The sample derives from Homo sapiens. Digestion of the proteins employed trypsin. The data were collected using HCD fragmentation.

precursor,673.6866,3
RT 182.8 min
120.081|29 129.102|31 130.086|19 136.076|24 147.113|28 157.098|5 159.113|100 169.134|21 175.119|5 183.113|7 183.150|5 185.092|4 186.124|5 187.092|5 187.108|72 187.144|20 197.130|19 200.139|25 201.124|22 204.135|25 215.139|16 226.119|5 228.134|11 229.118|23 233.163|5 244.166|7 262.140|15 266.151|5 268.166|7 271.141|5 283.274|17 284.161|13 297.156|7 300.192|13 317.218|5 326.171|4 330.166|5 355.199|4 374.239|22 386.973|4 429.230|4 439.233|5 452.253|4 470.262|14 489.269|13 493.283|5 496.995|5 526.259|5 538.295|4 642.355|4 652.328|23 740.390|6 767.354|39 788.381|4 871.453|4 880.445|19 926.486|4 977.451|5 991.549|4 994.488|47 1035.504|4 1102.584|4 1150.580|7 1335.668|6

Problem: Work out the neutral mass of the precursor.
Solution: Computed: 2018.038 Da. Method: (m/z − 1.00728) × 3.

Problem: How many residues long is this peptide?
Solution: Number of residues: 20.

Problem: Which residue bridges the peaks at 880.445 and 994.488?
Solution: Subtraction gives 114.043, which matches the residue mass of asparagine (N) (114.043).

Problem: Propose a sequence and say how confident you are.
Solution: SVLTSPVANGVNLDYDGLGK (0.99)

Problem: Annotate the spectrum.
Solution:
159.113 → y3(2+)
187.108 → b2
994.488 → y9
767.354 → y7
129.102 → y1-H2O
147.113 → y1
200.139 → internal NL-CO
204.135 → y2
136.076 → immonium Y
229.118 → internal LD
652.328 → y6
201.124 → internal LD-CO
374.239 → y4
169.134 → internal PV-CO
187.144 → internal LT-CO
130.086 → y1-NH3
197.130 → internal PV
880.445 → y8
215.139 → internal LT
470.262 → b5-H2O
300.192 → b3
284.161 → internal SPV
489.269 → y5
228.134 → internal NL
1150.580 → y11
268.166 → internal PVA
1335.668 → y13
439.233 → internal PVANG
317.218 → y3
266.151 → internal SPV-H2O
271.141 → internal NGV
157.098 → internal GV
977.451 → y9-NH3
186.124 → y2-H2O
355.199 → internal SPVA
185.092 → internal SP
538.295 → internal PVANGV
926.486 → b10

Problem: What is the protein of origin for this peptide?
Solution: Lysine-specific demethylase 2A (KDM2A, Q9Y2K7), residues 390 to 409.

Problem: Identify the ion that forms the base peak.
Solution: The ion y3(2+) gives the peak at m/z 159.113; it corresponds to the last 3 residues (LGK), charge 2+.

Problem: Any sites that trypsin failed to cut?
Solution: No site was missed.